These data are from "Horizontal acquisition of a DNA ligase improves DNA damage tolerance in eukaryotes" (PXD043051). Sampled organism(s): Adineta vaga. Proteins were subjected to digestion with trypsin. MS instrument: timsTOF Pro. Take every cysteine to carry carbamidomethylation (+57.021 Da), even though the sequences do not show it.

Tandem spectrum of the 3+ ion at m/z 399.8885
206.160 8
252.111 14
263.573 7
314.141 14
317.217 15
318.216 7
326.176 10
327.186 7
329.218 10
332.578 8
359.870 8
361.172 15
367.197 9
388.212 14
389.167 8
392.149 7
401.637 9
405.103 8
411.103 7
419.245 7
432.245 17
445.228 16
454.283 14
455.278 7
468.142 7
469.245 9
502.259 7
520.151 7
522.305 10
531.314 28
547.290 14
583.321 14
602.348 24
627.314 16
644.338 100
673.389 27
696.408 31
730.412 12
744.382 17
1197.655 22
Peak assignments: 317.22 [y3], 454.28 [y4], 583.32 [y5], 696.41 [y6], 252.11 [b3], 389.17 [b4], 502.26 [b5], 744.38 [b7], 361.17 [a4], 1197.66 [prec], 388.21 [int(HHL)]
Rank 1: GGHHLIEHGIK
Posterior probability: 0.99
Could also be: none in contention
Molecular formula: C53H84N18O14 | Calculated monoisotopic mass: 1196.6414 Da | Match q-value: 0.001 | Observed mass: 1196.644 Da